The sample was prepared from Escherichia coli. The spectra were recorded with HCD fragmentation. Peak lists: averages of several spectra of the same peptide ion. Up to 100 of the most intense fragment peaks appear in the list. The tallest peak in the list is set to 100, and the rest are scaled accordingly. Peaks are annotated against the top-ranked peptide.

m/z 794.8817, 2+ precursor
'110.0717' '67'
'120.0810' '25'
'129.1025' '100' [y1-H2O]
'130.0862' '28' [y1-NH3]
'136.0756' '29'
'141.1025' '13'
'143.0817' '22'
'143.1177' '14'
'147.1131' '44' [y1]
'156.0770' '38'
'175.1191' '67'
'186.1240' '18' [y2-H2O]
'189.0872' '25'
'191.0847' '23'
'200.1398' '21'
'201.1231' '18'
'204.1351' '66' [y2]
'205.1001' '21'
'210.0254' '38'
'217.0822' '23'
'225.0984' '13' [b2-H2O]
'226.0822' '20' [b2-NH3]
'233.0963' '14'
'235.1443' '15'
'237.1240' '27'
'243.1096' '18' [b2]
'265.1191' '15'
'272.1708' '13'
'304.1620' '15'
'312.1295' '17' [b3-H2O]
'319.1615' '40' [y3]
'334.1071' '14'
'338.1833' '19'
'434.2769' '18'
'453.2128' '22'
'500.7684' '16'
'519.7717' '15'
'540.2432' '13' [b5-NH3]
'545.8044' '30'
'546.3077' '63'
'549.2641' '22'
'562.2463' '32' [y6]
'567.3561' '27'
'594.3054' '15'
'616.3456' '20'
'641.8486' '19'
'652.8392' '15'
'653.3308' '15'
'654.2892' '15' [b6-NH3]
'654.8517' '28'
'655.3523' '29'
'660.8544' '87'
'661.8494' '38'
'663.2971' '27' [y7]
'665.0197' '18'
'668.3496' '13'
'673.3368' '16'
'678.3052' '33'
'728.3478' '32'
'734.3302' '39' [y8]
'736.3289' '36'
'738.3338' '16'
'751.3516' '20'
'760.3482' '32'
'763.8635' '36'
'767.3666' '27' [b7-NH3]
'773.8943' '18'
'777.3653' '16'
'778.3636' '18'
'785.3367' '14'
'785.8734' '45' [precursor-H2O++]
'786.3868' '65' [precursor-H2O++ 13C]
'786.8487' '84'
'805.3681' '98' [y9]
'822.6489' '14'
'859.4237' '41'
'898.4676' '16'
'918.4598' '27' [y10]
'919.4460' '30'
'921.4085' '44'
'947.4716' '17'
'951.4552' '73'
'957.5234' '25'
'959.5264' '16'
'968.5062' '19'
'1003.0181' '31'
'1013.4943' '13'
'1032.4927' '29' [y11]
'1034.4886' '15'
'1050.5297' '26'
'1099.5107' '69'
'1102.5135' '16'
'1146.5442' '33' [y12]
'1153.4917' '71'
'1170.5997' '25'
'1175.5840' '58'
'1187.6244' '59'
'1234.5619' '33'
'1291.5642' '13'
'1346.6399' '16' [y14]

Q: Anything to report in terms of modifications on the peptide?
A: Modified: yes (deamidation on N14).

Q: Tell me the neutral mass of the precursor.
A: The expression (m/z − 1.00728) × 2 evaluates to 1587.749 Da.

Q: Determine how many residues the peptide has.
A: A total of 16 residues.

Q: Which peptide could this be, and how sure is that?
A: QNSLNNIAATGGEN[Deamidated]GK
Certainty: 99%

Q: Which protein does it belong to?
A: p-aminobenzoyl-glutamate hydrolase subunit B (abgB, P76052), residues 343 to 358.

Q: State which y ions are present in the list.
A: y1, y2, y3, y6, y7, y8, y9, y10, y11, y12 and y14.

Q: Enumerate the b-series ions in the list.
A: b2.

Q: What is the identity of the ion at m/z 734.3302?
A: It is y8 at m/z 734.3302: the last 8 residues (ATGGENGK), charge 1+.